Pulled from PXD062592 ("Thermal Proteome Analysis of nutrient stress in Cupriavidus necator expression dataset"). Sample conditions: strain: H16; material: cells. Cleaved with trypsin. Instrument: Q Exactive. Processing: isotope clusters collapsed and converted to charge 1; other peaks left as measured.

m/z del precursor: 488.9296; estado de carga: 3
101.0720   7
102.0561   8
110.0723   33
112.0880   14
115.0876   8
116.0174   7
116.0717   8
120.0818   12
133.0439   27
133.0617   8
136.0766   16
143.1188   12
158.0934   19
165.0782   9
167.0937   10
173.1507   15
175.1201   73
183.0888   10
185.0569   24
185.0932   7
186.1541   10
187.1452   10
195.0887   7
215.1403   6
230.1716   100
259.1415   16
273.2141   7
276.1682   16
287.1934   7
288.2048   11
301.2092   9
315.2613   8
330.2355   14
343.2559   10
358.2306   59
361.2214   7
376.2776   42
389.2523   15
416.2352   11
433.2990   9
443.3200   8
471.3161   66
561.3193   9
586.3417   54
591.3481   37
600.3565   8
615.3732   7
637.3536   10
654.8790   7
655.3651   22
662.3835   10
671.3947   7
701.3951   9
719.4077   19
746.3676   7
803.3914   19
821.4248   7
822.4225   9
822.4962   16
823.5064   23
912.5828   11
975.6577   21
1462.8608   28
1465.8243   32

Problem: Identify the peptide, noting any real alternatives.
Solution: (tmt)-GALDC(cam)GATTITR
Chance of being right: 0.99

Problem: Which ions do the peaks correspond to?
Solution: immonium R-NH3 = 112.0880; immonium C(cam) = 133.0439; y1-NH3 = 158.0934; y1 = 175.1201; tag ion = 230.1716; y2-NH3 = 259.1415; y2 = 276.1682; b1 = 287.1934; a2 = 330.2355; b2 = 358.2306; y3 = 389.2523; a3 = 443.3200; b3 = 471.3161; b4 = 586.3417; y5 = 591.3481; y6 = 662.3835; y7-H2O = 701.3951; y7 = 719.4077; b5 = 746.3676; b6 = 803.3914

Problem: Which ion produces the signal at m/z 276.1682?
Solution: The ion at m/z 276.1682 is y2, corresponding to the last 2 residues (TR), charge 1+.

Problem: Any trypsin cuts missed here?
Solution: No missed cleavages.

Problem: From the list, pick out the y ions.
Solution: y1, y2, y3, y5, y6 and y7.